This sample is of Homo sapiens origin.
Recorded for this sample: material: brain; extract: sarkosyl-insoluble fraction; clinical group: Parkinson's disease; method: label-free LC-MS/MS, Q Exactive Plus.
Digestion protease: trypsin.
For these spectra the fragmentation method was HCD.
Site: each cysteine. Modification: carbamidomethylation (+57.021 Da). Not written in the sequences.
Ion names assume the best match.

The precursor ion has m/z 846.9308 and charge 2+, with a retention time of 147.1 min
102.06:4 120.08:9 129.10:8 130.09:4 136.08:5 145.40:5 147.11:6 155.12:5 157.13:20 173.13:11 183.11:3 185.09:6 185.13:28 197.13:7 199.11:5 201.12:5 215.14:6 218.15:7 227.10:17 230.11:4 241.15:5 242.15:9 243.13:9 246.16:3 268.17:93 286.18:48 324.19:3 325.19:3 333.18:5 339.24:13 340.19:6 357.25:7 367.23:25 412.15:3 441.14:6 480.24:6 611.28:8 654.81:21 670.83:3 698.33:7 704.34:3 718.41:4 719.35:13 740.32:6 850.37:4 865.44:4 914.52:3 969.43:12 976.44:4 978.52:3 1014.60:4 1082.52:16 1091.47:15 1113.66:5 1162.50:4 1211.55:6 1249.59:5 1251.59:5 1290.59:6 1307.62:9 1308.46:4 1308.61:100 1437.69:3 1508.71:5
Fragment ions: 1308.61 is y11, 268.17 is b3-H2O, 286.18 is b3, 185.13 is b2, 367.23 is b4-H2O, 654.81 is y11²⁺, 157.13 is a2, 227.10 is int(PE), 1082.52 is y9, 969.43 is y8, 243.13 is int(EL), 120.08 is Imm-F, 611.28 is y5, 129.10 is y1-H2O, 698.33 is int(PELTQQ(deam)), 197.13 is int(VP), 218.15 is y2, 215.14 is int(LT), 1211.55 is y10, 740.32 is y6, 147.11 is y1, 480.24 is y4, 340.19 is int(PEL), 1290.59 is y11-H2O, 333.18 is y3, 201.12 is y2-NH3, 199.11 is int(PE-CO), 102.06 is Imm-E, 130.09 is y1-NH3, 850.37 is y7-H2O, 230.11 is int(TQ), 704.34 is y12²⁺
Top candidate: ALTVPELTQQ(deam)MFDAK
Confidence in the match: 95%
Other possibilities: ALTVPELTQ(deam)QMFDAK, probability 5%
Elemental formula: C75H121N17O25S; Error: +1.8 ppm; Backbone bonds with an ion: 12 of 14; Order taken from the database: A1-L2, T8-Q9